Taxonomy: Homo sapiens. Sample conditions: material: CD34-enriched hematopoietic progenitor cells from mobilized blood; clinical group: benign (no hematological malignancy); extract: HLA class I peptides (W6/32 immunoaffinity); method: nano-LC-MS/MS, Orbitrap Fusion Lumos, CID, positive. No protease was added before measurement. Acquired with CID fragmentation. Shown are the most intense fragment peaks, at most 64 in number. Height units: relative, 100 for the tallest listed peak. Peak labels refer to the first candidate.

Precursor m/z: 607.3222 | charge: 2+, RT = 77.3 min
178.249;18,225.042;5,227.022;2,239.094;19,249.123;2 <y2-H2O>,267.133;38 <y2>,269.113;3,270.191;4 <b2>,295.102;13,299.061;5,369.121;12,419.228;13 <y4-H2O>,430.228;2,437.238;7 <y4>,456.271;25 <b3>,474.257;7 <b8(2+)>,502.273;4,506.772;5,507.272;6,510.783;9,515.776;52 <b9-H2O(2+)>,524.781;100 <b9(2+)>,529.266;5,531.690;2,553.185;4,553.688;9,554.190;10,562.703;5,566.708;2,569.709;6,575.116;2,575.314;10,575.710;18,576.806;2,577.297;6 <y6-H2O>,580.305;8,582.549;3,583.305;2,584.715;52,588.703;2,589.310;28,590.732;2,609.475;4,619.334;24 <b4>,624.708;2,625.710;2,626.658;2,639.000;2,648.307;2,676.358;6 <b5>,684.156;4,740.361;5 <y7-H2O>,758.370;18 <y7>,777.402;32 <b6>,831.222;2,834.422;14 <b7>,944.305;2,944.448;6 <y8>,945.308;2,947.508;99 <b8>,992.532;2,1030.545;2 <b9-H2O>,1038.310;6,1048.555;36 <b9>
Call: RIWYGTGLTF (prob. 99%)
Share of listed intensity explained: 62%
Cleavages seen: 8 of 9
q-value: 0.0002
Protein's organism: Homo sapiens
Measured neutral mass: 1212.630 Da
Order not shown by the fragments: R1-I2